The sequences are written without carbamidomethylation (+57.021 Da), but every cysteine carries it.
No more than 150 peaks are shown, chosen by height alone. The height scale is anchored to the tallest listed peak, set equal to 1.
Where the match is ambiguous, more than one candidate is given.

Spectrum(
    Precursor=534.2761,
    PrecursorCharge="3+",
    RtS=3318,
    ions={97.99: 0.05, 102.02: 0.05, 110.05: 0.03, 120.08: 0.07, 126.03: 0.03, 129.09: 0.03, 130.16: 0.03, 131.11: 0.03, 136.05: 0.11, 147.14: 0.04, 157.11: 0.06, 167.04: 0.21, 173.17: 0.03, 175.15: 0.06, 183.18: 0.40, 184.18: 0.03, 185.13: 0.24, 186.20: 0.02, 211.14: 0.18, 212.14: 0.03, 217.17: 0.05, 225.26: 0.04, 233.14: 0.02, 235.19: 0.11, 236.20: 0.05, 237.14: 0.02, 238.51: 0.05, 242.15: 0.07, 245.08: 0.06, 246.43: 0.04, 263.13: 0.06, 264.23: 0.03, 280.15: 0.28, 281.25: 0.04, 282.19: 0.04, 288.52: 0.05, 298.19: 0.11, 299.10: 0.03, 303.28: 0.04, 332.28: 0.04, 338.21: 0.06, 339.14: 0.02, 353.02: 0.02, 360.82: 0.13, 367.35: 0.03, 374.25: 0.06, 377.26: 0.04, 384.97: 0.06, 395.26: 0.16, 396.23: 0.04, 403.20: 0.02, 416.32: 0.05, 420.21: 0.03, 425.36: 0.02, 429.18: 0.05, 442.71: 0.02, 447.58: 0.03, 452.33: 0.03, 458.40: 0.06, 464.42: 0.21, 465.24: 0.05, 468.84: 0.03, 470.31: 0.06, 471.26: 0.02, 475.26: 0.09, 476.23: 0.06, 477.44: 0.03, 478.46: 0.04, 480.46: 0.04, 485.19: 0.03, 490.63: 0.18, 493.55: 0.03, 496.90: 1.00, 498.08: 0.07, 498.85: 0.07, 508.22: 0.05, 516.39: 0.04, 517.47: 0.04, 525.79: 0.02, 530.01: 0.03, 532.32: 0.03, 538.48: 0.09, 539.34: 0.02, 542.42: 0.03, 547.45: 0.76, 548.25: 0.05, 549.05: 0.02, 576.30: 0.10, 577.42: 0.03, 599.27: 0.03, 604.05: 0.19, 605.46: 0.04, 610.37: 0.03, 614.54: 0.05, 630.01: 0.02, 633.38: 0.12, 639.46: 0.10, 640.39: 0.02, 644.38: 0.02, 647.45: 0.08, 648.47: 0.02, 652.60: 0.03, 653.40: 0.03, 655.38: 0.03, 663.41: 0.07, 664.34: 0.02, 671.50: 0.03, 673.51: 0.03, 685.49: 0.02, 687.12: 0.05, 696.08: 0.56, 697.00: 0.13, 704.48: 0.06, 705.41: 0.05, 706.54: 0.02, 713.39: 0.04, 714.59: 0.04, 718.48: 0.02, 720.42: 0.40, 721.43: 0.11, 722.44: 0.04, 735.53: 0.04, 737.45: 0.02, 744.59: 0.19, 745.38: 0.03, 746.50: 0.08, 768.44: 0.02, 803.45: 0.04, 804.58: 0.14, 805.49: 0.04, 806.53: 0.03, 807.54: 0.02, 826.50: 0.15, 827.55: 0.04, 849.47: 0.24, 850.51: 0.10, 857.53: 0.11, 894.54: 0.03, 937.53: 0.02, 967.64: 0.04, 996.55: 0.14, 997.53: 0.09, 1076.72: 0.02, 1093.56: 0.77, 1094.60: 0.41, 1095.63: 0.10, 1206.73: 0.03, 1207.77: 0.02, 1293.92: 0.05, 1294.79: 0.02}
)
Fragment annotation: 175.15 = y1 +R | 338.21 = y2 +Y | 475.26 = y3 +H | 576.30 = y4 +T | 663.41 = y5 +S | 720.42 = y6 +G | 360.82 = y6^2 | 849.47 = y7 +E | 996.55 = y8 +F | 1093.56 = y9 +P | 547.45 = y9^2 | 1206.73 = y10 +L | 604.05 = y10^2 | 647.45 = y11^2 +S | 696.08 = y12^2 +P | 464.42 = y12^3 | 744.59 = y13^2 +P | 496.90 = y13^3 | 211.14 = b2 +LP | 395.26 = b4 +PS | 605.46 = b6 +LP | 538.48 = y9-H2O^2 | 183.18 = a2 | 110.05 = imm H | 120.08 = imm F | 136.05 = imm Y | 396.23 = b4 13C | 664.34 = y5 13C | 721.43 = y6 13C | 850.51 = y7 13C | 997.53 = y8 13C | 1094.60 = y9 13C | 1207.77 = y10 13C
Possible peptides:
1. LPPSLPFEGSTHYR | 99%
PTMs: none
Calculated mass: 1599.8045 Da
Precursor mass error: +1.2 ppm
Share of listed intensity explained: 54%
Bond coverage: 13 of 13
Source protein: Microtubule associated protein SPM1 (SPM1, S8F1Y1)
Taxon: Toxoplasma gondii

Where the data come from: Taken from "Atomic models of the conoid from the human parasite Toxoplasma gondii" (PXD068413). Organism(s): Toxoplasma gondii. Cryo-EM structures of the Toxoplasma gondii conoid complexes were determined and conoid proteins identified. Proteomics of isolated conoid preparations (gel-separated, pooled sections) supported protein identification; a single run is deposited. For digestion, trypsin was used. The instrument in this experiment was Orbitrap Eclipse. Low-resolution MS/MS; allow 0.5 m/z on fragment masses.